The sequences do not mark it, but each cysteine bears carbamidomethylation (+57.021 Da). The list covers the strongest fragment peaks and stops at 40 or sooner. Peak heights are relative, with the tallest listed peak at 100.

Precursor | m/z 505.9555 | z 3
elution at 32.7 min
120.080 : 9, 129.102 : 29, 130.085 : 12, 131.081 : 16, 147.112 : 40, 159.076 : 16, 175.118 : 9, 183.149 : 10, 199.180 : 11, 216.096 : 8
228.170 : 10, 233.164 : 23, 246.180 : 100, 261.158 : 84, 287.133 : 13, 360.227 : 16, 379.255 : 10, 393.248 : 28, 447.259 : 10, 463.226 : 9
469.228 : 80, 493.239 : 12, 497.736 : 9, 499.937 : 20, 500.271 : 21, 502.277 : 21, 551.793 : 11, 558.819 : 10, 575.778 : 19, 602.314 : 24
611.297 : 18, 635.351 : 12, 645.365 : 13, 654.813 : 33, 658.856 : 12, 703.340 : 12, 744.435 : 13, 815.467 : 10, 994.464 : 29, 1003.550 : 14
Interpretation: TGQLLSTAVDNKLR
How sure: 99%
Monoisotopic mass: 1514.8417 Da | Precursor mass error: +2.0 ppm | Cleavages seen: 8 of 13
Peak labels: 175.118 is y1, 645.365 is y5, 744.435 is y6, 815.467 is y7, 1003.550 is y9, 502.277 is y9^2, 558.819 is y10^2, 159.076 is b2, 287.133 is b3, 131.081 is a2

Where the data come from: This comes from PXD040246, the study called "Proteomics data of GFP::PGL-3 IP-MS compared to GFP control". Sample source (organism): Caenorhabditis elegans. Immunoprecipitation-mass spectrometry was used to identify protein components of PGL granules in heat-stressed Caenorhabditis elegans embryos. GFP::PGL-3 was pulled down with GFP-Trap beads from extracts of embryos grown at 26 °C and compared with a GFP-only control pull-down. Sample conditions: material: embryos; treatment: heat stress (26 °C); extract: GFP-Trap immunoprecipitation. Proteins were digested with trypsin. Acquisition: HCD on Orbitrap Exploris 480.